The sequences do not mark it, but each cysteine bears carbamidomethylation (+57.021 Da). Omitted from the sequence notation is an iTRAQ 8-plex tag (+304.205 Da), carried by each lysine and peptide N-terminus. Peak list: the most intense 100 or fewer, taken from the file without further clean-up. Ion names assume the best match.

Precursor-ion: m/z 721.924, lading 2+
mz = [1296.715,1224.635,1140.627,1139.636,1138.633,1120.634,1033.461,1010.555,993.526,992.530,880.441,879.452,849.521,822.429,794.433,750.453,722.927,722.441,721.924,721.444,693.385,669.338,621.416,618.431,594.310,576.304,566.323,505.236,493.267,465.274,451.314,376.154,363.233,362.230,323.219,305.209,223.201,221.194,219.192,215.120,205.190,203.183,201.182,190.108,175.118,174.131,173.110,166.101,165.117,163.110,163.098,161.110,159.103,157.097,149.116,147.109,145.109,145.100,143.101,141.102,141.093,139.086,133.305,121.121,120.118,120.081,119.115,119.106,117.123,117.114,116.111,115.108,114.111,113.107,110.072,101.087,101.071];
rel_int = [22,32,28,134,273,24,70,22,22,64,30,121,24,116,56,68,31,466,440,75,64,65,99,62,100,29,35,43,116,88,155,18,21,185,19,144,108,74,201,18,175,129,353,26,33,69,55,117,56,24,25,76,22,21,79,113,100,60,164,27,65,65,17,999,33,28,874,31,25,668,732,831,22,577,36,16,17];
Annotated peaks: 451.314 = y1 +K | 621.416 = y3 +GL | 750.453 = y4 +E | 849.521 = y5 +V | 362.230 = b1 +G | 493.267 = b2 +M | 594.310 = b3 +T | 693.385 = b4 +V | 822.429 = b5 +E | 879.452 = b6 +G | 992.530 = b7 +L | 576.304 = b3-H2O | 465.274 = a2 | 566.323 = a3 | 794.433 = a5 | 721.924 = prec^2+ | 305.209 = whole tag | 113.107 = reporter | 114.111 = reporter | 115.108 = reporter | 116.111 = reporter | 117.114 = reporter | 117.123 = reporter | 119.106 = reporter | 119.115 = reporter | 120.118 = reporter | 121.121 = reporter | 363.233 = b1 iso1 | 993.526 = b7 iso1
Call: GMTVEGLK, 99%
Modified residues: only the fixed ones; Formula: C49[13C]14H111N15[15N]2O18S; Calculated mass: 1441.8424 Da; Explained intensity: 64%; Bonds covered: 7 of 7; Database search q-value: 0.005; Neutral mass: 1441.833 Da

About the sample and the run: The peptides result from digestion with trypsin. Recorded on Q Exactive.